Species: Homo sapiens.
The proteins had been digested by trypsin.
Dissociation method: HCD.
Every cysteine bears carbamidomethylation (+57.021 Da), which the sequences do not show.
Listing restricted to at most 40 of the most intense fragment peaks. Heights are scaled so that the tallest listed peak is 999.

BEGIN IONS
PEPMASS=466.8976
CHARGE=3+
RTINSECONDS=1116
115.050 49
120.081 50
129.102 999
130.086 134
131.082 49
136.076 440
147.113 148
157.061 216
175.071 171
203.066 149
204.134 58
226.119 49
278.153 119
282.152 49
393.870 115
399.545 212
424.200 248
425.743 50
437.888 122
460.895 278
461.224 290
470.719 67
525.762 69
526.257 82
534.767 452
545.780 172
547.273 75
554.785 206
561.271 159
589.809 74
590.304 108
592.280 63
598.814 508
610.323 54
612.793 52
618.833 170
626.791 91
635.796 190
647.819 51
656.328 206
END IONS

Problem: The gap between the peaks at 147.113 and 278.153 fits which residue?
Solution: Measured gap 131.040 versus residue mass 131.040: a match to methionine (M).

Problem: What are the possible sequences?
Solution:
  SDKARYDREMK, 99%

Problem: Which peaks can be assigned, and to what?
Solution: y1-H2O at 129.102 | y1-NH3 at 130.086 | immonium Y at 136.076 | y1 at 147.113 | a2 at 175.071 | b2 at 203.066 | y2 at 278.153 | y4^2 at 282.152 | y9^3 at 399.545 | y10^3 at 437.888 | precursor-H2O^3 at 460.895 | precursor-NH3^3 at 461.224 | y8-H2O^2 at 525.762 | y8-NH3^2 at 526.257 | y8^2 at 534.767 | b9^2 at 561.271 | y9-H2O^2 at 589.809 | y9-NH3^2 at 590.304 | y9^2 at 598.814 | b10^2 at 626.791 | y10-NH3^2 at 647.819 | y10^2 at 656.328